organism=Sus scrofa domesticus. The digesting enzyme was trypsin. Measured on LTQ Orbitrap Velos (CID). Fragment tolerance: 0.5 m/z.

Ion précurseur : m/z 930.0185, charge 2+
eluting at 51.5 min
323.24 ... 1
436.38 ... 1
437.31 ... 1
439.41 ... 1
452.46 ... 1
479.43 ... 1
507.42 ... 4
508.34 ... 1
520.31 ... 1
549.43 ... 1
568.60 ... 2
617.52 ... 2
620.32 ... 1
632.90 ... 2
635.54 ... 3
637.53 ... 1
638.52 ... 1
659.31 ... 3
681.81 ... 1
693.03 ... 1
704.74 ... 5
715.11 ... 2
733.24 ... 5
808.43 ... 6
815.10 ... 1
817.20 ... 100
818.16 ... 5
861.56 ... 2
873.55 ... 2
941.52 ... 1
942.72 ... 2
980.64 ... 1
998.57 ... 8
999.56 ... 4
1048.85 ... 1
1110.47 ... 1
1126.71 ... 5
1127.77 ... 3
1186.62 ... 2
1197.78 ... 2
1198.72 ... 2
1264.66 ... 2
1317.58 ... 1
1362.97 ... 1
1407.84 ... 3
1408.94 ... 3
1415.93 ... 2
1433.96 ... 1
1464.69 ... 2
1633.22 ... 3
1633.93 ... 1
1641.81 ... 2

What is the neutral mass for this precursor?
In daltons, 1858.022, from (m/z − 1.00728) × 2.

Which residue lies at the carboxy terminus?
Residue: lysine (K).

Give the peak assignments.
y10 = 998.57, y11 +Q = 1126.71, y12 +A = 1197.78, y14 +PI = 1407.84, y14^2+ = 704.74, y17^2+ +PAG = 817.20, y18^2+ +I = 873.55, b17 = 1641.81, y10 M+1 = 999.56, y11 M+1 = 1127.77, y12 M+1 = 1198.72

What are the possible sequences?
LIPAGPIAQGTTTSAYVAK (confident)